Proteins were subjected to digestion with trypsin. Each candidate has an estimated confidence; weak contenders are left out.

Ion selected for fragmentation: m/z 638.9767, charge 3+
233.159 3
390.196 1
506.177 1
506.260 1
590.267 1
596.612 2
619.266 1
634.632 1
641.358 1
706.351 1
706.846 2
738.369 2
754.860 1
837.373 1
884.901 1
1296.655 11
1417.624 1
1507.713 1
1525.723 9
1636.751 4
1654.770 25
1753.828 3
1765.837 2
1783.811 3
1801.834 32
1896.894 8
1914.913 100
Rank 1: IFENDPFAKLDQVGVGK, carrying a calcium ion in place of two protons (+37.947 Da) at an undetermined site
Conf.: 40%
Not ruled out: something else [60%]
Measured neutral mass: 1913.908 Da
Annotation: 1914.913 is precursor | 1801.834 is y16 | 1654.770 is y15 | 1296.655 is y12 | 1525.723 is y14 | 1636.751 is y15-H2O | 1783.811 is y16-H2O | 233.159 is a2 | 706.846 is y13(2+) 13C | 1507.713 is y14-H2O | 390.196 is b3 | 754.860 is y14-NH3(2+) | 706.351 is y13(2+) | 619.266 is b5 | 884.901 is b16(2+)